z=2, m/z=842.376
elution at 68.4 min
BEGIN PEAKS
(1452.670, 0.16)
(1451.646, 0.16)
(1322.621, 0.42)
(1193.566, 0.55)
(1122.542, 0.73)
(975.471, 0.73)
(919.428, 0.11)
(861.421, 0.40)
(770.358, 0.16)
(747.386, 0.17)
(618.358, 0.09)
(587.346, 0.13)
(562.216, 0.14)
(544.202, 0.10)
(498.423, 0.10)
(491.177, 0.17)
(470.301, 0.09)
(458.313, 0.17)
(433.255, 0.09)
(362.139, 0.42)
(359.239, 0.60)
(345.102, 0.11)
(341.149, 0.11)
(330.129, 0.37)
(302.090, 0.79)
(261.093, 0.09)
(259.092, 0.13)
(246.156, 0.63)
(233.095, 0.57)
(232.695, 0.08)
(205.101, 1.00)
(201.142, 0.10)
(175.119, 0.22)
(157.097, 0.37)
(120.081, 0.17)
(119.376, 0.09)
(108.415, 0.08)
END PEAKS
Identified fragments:
* 175.12 = y1+
* 246.16 = y2+
* 359.24 = y3+
* 458.31 = y4+
* 587.35 = y5+
* 747.39 = y6+
* 861.42 = y7+
* 975.47 = y8+
* 1122.54 = y9+
* 1193.57 = y10+
* 1322.62 = y11+
* 1451.65 = y12+
* 233.10 = b2+
* 362.14 = b3+
* 491.18 = b4+
* 562.22 = b5+
* 544.20 = b5-H2O+
* 205.10 = a2+
* 259.09 = EE internal
* 330.13 = EEA internal
* 120.08 = imm(F)
Proposed peptide: TMEEAFNNC[+57.0215]EVIAR (0.99)
Modifications: carbamidomethylation on C9 | Molecular formula: C69H110N20O25S2 | Monoisotopic mass: 1682.7392 Da | Cleavages seen: 12 of 13 | Protein: 16S rRNA methyltransferase (BSQ49_02860, A0A3S6QMN9) | Residues: 176-189 | Observed mass: 1682.737 Da | Residues whose order the peaks leave open: T1-M2

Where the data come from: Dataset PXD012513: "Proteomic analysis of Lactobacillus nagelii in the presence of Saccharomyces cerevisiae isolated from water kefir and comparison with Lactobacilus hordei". Experimental condition: organism: Liquorilactobacillus hordei; strain: TMW 1.1822; material: whole culture cells; treatment: none (single culture); time: 10 hour; medium: water kefir medium. Proteins were proteolysed with trypsin. The mass spectrometer used was Q Exactive HF, with HCD as the fragmentation method.